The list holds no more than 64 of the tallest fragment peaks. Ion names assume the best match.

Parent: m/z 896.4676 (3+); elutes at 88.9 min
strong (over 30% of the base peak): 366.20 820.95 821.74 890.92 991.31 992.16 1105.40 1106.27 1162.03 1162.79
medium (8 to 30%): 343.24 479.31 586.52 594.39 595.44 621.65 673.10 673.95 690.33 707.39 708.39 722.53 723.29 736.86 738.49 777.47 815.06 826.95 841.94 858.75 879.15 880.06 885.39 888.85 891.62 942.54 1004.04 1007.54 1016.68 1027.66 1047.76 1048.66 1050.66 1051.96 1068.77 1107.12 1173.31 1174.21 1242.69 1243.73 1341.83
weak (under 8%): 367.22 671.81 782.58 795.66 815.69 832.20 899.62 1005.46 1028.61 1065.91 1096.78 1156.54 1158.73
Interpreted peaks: y3 (343.24); y9 (1027.66); y11 (1242.69); y12 (1341.83); y12 2+ (671.81); y15 2+ (841.94); y17 2+ (942.54); y18 2+ (991.31); y19 2+ (1047.76); y20 2+ (1105.40); y21 2+ (1162.03); b3 (366.20); b4 (479.31); b5 (594.39); b6 (707.39); b8 (891.62); b9 (1005.46); b16 2+ (888.85); b21 2+ (1173.31); b21 3+ (782.58); b3 M+1 (367.22); y11 M+1 (1243.73)
Proposed sequence: DIHLDLPSNNNLVSKDTEEPLPVK
Estimated confidence: 0.99
Calculated monoisotopic mass: 2686.3814 Da
Bonds covered: 12 of 23
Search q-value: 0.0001
From protein: Protein SON (SON, P18583)
Residues: 1663-1686
Taxon: Homo sapiens

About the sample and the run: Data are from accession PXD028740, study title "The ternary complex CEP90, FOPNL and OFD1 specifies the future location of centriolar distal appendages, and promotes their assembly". The sample material stems from Homo sapiens. The sample: strain: HEK293 Flp-In T-REx; material: centrosome-nucleus complexes; extract: streptavidin pull-down (BioID). Protease used: trypsin. Precursors were fragmented using CID; instrument: Orbitrap Fusion. Fragment m/z values are accurate only to about 0.5.